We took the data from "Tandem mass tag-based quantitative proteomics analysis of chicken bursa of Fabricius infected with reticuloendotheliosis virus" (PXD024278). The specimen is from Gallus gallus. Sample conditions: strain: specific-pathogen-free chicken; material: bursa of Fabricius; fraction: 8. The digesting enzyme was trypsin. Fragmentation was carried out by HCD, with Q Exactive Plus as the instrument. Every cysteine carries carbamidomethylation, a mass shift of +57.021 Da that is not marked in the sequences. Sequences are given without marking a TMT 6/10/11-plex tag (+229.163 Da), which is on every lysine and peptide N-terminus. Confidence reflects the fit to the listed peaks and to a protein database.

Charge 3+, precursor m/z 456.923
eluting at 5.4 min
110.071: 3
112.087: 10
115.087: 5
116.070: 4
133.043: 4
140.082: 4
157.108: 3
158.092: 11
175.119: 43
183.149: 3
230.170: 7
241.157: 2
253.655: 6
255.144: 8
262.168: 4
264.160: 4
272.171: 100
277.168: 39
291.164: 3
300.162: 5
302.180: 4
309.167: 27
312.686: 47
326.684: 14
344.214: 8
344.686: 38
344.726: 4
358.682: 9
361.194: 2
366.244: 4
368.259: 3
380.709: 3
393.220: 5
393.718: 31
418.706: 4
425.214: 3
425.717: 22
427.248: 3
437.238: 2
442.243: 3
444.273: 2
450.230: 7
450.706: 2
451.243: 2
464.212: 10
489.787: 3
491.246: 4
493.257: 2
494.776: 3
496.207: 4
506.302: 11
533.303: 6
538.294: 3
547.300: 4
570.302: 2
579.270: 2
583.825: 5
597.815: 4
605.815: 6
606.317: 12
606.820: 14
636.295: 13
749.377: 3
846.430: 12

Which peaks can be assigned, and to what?
175.119 = y1; 450.230 = y4; 579.270 = y5; 636.295 = y6; 749.377 = y7; 846.430 = y8; 262.168 = b2++; 547.300 = b8++; 157.108 = y1-H2O; 158.092 = y1-NH3; 493.257 = y9-NH3++; 506.302 = b2-NH3; 253.655 = b2-NH3++; 302.180 = b3-NH3++; 494.776 = b7-H2O++; 538.294 = b8-H2O++; 451.243 = parent-NH3+++; 110.071 = imm(H); 112.087 = imm(R-NH3); 230.170 = tag ion

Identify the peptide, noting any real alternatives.
HRPLGESSTR
Reliability: 0.99

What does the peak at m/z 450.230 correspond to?
Assignment for m/z 450.230: y4, i.e. the last 4 residues (SSTR), charge 1+.

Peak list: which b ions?
b2 and b8.